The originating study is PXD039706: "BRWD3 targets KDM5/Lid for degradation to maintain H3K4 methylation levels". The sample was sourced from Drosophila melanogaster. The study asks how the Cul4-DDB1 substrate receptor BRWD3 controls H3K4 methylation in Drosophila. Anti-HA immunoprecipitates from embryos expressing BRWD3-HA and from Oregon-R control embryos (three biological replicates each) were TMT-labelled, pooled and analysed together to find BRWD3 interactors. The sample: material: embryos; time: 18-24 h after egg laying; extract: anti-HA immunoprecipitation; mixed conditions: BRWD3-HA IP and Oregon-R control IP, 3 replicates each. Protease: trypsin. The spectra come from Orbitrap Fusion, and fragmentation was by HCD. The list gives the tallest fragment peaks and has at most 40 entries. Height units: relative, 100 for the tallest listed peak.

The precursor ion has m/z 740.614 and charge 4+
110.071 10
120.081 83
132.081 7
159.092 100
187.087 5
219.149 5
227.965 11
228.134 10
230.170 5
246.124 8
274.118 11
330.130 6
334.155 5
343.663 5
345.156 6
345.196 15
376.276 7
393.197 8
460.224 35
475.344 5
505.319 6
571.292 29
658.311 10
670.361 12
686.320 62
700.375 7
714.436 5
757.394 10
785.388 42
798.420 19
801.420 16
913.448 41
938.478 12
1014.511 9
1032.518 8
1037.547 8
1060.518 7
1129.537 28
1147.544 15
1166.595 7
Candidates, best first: {"[TMT6plex]-DPEVQFSWFVDDVEVHTAQTQPR": 0.90}
Calculated mass: 2958.4351 Da
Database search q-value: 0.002
Neutral mass: 2958.427 Da
Cleavage: one end was not made by the enzyme
Ion assignments: 159.092 immonium W | 120.081 immonium F | 571.292 b3 | 798.420 b5 | 801.420 y7 | 345.196 b1 | 670.361 b4 | 938.478 y8 | 274.118 int SW | 228.134 int VQ | 110.071 immonium H | 1014.511 b7-18 | 1032.518 b7 | 1037.547 y9 | 246.124 int SW-28 | 700.375 y6 | 1166.595 y10 | 330.130 int VDD | 230.170 cleaved tag | 334.155 int WF